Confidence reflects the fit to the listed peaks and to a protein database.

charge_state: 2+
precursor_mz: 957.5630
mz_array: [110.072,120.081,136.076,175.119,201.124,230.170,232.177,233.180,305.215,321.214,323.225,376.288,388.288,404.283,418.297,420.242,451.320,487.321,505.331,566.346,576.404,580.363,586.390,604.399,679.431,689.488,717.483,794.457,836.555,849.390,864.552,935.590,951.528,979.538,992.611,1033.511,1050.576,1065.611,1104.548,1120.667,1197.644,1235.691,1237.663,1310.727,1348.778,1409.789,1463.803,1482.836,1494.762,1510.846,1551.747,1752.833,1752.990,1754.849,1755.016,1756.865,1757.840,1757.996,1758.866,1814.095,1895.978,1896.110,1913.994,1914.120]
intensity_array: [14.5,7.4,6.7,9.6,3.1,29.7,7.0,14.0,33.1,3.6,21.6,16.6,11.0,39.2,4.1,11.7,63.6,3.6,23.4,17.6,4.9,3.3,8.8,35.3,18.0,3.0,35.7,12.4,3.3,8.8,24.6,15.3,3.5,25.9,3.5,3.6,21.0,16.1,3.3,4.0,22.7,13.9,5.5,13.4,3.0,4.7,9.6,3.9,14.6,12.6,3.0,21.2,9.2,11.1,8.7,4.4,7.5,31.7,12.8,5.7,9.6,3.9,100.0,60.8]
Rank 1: (+304.21)-VTVLFAGQN(+0.98)IDK(+304.21)
How sure: confident
Mods: a TMTpro tag on the N-terminus, deamidation on N9 and a TMTpro tag on K12
Molecular formula: C75[13C]14H146N16[15N]4O25
Theoretical neutral mass: 1913.1119 Da
Backbone bonds with an ion: 11 of 11
Protein match: Filamin-C (FLNC, A0A9F5IMK9)
Protein's organism: Python bivittatus
Precursor neutral mass: 1913.111 Da
Order taken from the database: none
What each peak is: y1 (451.32) | y2 (566.35) | y3 (679.43) | y4 (794.46) | y6 (979.54) | y7 (1050.58) | y8 (1197.64) | y9 (1310.73) | y10 (1409.79) | y11 (1510.85) | b1 (404.28) | b2 (505.33) | b3 (604.40) | b4 (717.48) | b5 (864.55) | b6 (935.59) | b7 (992.61) | b8 (1120.67) | b9 (1235.69) | b10 (1348.78) | b11 (1463.80) | b2-H2O (487.32) | b3-H2O (586.39) | a1 (376.29) | a3 (576.40) | a4 (689.49) | a5 (836.56) | precursor (1914.12) | TV internal (201.12) | immonium F (120.08) | whole tag (305.22)

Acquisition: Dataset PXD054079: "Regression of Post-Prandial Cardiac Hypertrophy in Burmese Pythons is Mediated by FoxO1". Sample species: Python bivittatus. The study asks how post-prandial cardiac hypertrophy in Burmese pythons regresses during fasting after a meal. Python ventricular tissue from several feeding timepoints (2 pythons per timepoint, 2 preparations per ventricle) was profiled by TMT-based proteomics alongside transcriptomics, and FoxO1 function was tested in cultured cardiomyocytes treated with post-fed python plasma. Recorded for this sample: material: heart ventricle tissue; mixed: pooled feeding timepoints (TMT multiplex). Enzyme: trypsin. Measured on Q Exactive HF-X. Note that fragments of known charge are reported as if singly charged.